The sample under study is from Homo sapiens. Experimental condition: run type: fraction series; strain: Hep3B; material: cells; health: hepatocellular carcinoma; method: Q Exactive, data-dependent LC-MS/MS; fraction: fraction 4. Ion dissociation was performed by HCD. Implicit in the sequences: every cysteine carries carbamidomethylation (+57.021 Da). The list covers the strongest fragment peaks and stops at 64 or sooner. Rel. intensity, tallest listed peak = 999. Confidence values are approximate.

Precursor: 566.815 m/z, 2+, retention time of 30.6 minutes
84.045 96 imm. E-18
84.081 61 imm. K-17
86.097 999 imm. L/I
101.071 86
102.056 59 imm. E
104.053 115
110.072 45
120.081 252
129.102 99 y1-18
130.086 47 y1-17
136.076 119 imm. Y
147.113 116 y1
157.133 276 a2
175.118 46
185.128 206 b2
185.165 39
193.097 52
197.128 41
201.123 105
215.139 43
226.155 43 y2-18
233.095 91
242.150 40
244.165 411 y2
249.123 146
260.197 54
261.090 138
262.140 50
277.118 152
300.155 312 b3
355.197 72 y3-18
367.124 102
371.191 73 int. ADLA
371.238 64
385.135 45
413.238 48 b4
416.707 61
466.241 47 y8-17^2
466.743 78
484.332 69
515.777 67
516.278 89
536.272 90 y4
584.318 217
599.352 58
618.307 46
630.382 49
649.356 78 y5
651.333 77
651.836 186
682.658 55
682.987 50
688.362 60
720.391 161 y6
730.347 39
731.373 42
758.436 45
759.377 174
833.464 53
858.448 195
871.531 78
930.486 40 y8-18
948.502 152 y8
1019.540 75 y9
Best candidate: LADLAIYEPK
Assignment confidence: confident
Molecular formula: C53H85N11O16; Matched intensity: 51%; Protein match: Large ribosomal subunit protein bL20m (MRPL20, Q9BYC9); Order not shown by the fragments: Y7-E8